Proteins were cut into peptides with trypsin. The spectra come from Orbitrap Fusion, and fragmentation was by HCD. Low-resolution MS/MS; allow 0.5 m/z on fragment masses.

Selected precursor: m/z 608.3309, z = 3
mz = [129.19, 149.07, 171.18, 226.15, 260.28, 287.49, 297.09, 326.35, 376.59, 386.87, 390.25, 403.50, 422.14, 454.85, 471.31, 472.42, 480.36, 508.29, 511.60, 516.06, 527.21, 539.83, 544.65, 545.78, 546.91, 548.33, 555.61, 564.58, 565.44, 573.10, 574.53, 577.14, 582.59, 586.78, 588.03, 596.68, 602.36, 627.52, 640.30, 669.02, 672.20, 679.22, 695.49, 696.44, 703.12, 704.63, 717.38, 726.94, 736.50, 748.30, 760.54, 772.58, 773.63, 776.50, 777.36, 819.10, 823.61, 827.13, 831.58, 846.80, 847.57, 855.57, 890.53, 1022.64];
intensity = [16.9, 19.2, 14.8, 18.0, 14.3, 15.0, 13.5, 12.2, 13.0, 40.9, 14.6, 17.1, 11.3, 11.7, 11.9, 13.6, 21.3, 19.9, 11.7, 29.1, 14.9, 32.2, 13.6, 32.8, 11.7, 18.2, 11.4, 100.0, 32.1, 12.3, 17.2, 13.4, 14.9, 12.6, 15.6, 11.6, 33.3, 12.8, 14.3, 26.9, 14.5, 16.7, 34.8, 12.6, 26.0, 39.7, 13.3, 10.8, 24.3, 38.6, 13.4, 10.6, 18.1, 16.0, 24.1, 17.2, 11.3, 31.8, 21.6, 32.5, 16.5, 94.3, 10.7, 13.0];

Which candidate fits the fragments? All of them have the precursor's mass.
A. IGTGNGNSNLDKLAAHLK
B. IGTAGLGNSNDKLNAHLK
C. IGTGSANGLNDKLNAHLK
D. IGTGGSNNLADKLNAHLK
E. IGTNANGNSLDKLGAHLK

The answer is C, IGTGSANGLNDKLNAHLK. The b and y ion matches total 9 for A, 11 for B, 13 for C, 10 for D and 5 for E.

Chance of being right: 0.99
Ion assignments: y1-H2O at 129.19; b2 at 171.18; y2 at 260.28; y9(2+) at 527.21; b12(2+) at 564.58; precursor-H2O(3+) at 602.36; b8-H2O at 640.30; y12(2+) at 669.02; y6 at 695.49; y6 iso1 at 696.44; y13(2+) at 704.63; y14(2+) at 748.30; y15(2+) at 776.50; y7 at 823.61; y16(2+) at 827.13; y17(2+) at 855.57